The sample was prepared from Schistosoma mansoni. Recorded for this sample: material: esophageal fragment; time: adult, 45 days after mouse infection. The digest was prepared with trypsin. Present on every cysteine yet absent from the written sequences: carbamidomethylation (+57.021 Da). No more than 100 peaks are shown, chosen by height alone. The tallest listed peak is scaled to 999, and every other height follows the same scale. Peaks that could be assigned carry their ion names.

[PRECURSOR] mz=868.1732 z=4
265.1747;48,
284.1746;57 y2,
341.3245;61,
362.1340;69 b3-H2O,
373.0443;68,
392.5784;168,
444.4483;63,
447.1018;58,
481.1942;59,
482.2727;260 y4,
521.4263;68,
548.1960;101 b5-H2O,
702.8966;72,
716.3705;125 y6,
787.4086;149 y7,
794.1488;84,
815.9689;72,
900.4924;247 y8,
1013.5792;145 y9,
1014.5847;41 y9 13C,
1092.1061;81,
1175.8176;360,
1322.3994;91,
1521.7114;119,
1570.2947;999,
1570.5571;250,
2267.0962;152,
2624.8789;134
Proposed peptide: ESYADLVTEVDKAVENYICQEILASFPTHK [60%]
Neutral mass: 3468.664 Da